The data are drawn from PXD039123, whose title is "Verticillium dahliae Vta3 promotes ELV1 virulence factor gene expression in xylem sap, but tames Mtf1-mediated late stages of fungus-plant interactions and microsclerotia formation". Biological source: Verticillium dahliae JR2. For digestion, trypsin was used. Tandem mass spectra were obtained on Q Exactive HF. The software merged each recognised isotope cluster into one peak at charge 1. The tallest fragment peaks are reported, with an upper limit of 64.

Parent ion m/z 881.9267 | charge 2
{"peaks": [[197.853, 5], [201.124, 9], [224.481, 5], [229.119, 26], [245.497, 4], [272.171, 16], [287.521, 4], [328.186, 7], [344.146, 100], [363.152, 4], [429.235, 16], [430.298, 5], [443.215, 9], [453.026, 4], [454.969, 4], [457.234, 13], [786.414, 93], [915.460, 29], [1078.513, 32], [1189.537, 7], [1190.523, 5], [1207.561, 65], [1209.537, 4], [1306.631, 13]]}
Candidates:
1. LDDLVEYEPTGASTPR 99%
Calculated mass: 1761.8421 Da
Backbone bonds with an ion: 8 of 15
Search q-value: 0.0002
Neutral mass: 1761.839 Da
Order not fixed by the main ion series: L1-D2, P9-T14, P15-R16
Assignments:
344.146 → b3
786.414 → y8
1207.561 → y11
1078.513 → y10
915.460 → y9
229.119 → b2
272.171 → y2
429.235 → a4
457.234 → b4
1306.631 → y12
201.124 → a2
443.215 → internal-DDLV
328.186 → internal-DLV
1189.537 → y11-H2O
1190.523 → y11-NH3